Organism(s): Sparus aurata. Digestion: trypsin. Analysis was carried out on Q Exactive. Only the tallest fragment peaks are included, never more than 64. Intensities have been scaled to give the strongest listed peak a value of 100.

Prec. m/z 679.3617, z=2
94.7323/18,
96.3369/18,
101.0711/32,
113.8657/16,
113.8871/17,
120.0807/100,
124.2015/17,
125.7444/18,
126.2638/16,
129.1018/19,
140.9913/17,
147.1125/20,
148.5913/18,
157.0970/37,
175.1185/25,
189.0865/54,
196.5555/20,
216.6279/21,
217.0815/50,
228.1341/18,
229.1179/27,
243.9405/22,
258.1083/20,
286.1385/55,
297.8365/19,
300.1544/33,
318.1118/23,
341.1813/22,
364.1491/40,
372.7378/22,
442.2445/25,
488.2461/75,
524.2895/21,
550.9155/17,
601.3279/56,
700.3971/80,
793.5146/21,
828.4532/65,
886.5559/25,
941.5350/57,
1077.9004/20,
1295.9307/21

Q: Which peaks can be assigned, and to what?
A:
y1: 175.1185
y4: 488.2461
y5: 601.3279
y6: 700.3971
y7: 828.4532
y8: 941.5350
b2: 157.0970
b3: 286.1385
a2: 129.1018
internal-GEM: 318.1118
Q immonium: 101.0711

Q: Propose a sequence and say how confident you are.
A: VGEMLQVLPSER
Confidence: very strong, 99%

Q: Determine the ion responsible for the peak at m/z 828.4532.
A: Ion y7 is the peak at m/z 828.4532: the last 7 residues (QVLPSER), charge 1+.

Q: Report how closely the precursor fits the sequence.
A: Against the calculated m/z of 679.3608, the error is +1.3 ppm.

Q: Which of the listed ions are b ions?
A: b2 and b3.